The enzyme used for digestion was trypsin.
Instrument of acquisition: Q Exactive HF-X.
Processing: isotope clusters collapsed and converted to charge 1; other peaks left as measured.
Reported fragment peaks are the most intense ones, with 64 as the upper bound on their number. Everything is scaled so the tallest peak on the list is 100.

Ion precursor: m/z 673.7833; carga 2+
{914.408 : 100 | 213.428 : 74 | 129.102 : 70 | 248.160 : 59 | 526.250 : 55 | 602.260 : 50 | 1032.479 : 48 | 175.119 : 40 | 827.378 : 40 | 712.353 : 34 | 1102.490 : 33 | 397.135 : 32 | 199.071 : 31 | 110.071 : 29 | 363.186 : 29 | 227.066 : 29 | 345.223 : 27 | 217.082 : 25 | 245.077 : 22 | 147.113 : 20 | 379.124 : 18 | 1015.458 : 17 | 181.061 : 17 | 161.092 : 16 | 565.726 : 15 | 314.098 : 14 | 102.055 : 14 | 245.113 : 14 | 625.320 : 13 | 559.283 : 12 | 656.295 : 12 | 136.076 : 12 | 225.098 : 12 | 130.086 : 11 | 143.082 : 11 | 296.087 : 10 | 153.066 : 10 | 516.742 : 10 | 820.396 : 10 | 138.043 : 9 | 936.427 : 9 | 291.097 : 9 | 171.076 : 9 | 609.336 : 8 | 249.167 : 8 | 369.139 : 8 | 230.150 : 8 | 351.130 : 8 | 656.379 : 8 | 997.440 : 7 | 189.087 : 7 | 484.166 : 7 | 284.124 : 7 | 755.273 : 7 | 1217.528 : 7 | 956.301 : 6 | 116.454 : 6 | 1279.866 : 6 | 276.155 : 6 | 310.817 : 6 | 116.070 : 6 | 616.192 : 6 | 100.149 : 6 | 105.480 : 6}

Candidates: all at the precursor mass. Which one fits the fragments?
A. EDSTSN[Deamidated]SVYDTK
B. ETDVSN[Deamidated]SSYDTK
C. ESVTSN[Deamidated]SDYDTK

Candidate A, EDSTSN[Deamidated]SVYDTK.

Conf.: 0.99
Identified fragments:
m/z 914.408: y8
m/z 129.102: y1-H2O
m/z 248.160: y2
m/z 526.250: y4
m/z 827.378: y7
m/z 712.353: y6
m/z 1102.490: y10
m/z 363.186: y3
m/z 227.066: b2-H2O
m/z 217.082: a2
m/z 245.077: b2
m/z 147.113: y1
m/z 1015.458: y9
m/z 161.092: ST-CO internal
m/z 314.098: b3-H2O
m/z 102.055: a1
m/z 625.320: y5
m/z 136.076: Imm-Y
m/z 130.086: y1-NH3
m/z 171.076: ST-H2O internal
m/z 230.150: y2-H2O
m/z 997.440: y9-H2O
m/z 189.087: ST internal